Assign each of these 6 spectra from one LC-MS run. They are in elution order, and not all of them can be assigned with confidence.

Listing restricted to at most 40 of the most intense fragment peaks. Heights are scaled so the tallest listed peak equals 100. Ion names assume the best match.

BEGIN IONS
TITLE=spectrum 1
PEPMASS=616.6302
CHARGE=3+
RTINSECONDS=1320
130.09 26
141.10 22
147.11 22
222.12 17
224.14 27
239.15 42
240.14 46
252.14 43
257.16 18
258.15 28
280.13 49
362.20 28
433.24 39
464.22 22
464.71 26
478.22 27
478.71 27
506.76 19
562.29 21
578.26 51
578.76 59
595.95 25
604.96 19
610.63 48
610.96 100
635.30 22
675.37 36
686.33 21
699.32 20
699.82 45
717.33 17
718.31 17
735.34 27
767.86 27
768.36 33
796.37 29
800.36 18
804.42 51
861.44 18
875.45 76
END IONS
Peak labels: 147.11 [y1+ +K], 362.20 [y3+ +SQ], 433.24 [y4+ +A], 562.29 [y5+ +E], 675.37 [y6+ +L], 804.42 [y7+ +E], 875.45 [y8+ +A], 506.76 [y9++ +H], 796.37 [y13++], 257.16 [b2+ +QK], 735.34 [b5+ +YEE(cam)], 130.09 [y1-NH3+], 258.15 [y2-NH3+], 239.15 [b2-H2O+], 240.14 [b2-NH3+], 718.31 [b5-NH3+], 478.22 [b7-H2O++], 478.71 [b7-NH3++], 578.26 [b9-H2O++], 578.76 [b9-NH3++], 635.30 [b10-NH3++], 699.32 [b11-H2O++], 699.82 [b11-NH3++], 610.63 [p-H2O+++], 610.96 [p-NH3+++]
Proposed peptide: QKYEE(cam)THAELEASQK 0.25; or QKYE(cam)ETHAELEASQK 0.25; or (cam)-QKYEETHAELEASQK 0.20; or something else 0.30
The site of the modification is ambiguous.

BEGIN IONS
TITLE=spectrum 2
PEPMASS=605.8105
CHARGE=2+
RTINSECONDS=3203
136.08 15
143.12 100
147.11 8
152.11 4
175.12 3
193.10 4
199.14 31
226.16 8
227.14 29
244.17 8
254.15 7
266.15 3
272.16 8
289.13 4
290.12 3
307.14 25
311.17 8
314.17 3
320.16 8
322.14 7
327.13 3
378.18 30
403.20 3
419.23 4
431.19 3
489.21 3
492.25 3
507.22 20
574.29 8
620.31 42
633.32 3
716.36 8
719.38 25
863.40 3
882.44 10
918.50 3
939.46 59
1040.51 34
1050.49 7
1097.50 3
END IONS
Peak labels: 147.11 [y1+ +K], 307.14 [y2+ +C(cam)], 378.18 [y3+ +A], 507.22 [y4+ +E], 620.31 [y5+ +L], 719.38 [y6+ +V], 882.44 [y7+ +Y], 939.46 [y8+ +G], 1040.51 [y9+ +T], 272.16 [b2+ +(cam)-LT], 492.25 [b4+ +GY], 289.13 [y2-H2O+], 290.12 [y2-NH3+], 489.21 [y4-H2O+], 254.15 [b2-H2O+], 311.17 [b3-H2O+], 143.12 [a1+], 244.17 [a2+], 314.17 [internal LEA], 320.16 [internal GYV], 322.14 [internal TGY], 136.08 [imm(Y)]
Proposed peptide: (cam)-LTGYVLEAC(cam)K 0.85; or something else 0.15
Intensity explained: 77%

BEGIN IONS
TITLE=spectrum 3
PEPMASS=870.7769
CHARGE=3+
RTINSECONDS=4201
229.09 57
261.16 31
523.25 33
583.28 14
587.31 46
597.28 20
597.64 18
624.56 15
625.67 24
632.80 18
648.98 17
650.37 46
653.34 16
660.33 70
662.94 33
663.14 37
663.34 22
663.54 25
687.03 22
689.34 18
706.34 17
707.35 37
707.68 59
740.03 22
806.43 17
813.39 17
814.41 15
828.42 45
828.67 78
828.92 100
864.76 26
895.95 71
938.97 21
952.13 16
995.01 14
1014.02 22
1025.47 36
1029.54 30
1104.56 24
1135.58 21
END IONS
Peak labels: 261.16 [y2+ +NK], 523.25 [y4+ +FD], 806.43 [y7+ +ALV], 229.09 [b2+ +NN], 632.80 [b11++], 689.34 [b12++ +L], 995.01 [b17++]
Proposed peptide: NNIDKLEGDHQLIQE(cam)ALVFDNK 0.25; or something else 0.75

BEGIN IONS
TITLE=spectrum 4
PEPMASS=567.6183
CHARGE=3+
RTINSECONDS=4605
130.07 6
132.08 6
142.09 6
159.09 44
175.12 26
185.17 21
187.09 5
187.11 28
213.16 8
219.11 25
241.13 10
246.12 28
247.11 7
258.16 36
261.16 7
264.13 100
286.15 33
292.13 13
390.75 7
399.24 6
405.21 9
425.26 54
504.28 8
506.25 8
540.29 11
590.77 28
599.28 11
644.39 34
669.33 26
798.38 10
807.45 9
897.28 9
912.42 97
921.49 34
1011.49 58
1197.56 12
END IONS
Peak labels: 175.12 [y1+ +R], 425.26 [y3+ +HL], 540.29 [y4+ +D], 669.33 [y5+ +E], 798.38 [y6+ +E], 912.42 [y7+ +N], 1011.49 [y8+ +V], 506.25 [y8++], 1197.56 [y9+ +W], 599.28 [y9++], 292.13 [b2+ +(cam)-SF], 405.21 [b3+ +L], 504.28 [b4+ +V], 590.77 [y9-NH3++], 264.13 [a2+], 185.17 [internal LV-CO], 213.16 [internal LV], 258.16 [internal VW-CO], 261.16 [internal FL], 286.15 [internal VW], 399.24 [internal LVW], 159.09 [imm(W)]
Proposed peptide: (cam)-SFLVWVNEEDHLR 0.65; or something else 0.35

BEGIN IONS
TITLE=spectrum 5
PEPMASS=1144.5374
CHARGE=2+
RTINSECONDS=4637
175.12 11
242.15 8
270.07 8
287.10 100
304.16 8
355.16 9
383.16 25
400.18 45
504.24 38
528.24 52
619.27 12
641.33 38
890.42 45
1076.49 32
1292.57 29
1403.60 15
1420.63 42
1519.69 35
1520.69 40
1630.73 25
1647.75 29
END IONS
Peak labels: 175.12 [y1+ +R], 304.16 [y2+ +E], 504.24 [y4+ +AE], 619.27 [y5+ +D], 890.42 [y8+ +SLA], 1076.49 [y10+ +AD], 1292.57 [y12+ +SE], 1420.63 [y13+ +Q], 1519.69 [y14+ +V], 1647.75 [y15+ +Q], 287.10 [b2+ +(cam)-ND], 400.18 [b3+ +L], 528.24 [b4+ +Q], 641.33 [b5+ +L], 1403.60 [y13-NH3+], 1630.73 [y15-NH3+], 270.07 [b2-NH3+], 383.16 [b3-NH3+], 242.15 [internal LQ], 1520.69 [y14+ isotope]
Proposed peptide: (cam)-NDLQLQVQSEADSLADAEER 0.65; or ND(cam)LQLQVQSEADSLADAEER 0.05; or something else 0.30
The site of the modification is ambiguous.

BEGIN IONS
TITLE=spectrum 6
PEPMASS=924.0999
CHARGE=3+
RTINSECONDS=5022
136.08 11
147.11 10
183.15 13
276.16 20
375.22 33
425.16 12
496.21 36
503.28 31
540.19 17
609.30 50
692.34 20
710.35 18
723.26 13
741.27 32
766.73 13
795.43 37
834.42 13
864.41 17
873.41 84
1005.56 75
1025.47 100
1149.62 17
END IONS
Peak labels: 147.11 [y1+ +K], 276.16 [y2+ +E], 375.22 [y3+ +V], 795.43 [y7+], 1005.56 [y9+ +PL], 503.28 [y9++], 1149.62 [y11+ +GS], 873.41 [y17++], 496.21 [b4+], 609.30 [b5+ +L], 710.35 [b6+ +T], 1025.47 [b8+ +WE], 864.41 [y17-H2O++], 692.34 [b6-H2O+], 425.16 [internal PPDD], 540.19 [internal PPDDD], 136.08 [imm(Y)]
Proposed peptide: (cam)-DSVHLTWEPPDDDGGSPLTGYVVEK 0.35; or something else 0.65

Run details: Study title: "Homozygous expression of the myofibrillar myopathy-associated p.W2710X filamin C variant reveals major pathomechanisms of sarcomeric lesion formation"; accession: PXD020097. Species sampled: Mus musculus. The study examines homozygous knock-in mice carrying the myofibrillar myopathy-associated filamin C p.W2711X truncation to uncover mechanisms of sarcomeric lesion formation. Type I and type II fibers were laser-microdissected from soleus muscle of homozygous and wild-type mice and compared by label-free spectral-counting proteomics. Sample details: material: soleus muscle fiber sarcoplasm, laser-microdissected; extract: tryptic digest. Cleaved with trypsin. For these measurements the instrument was Q Exactive.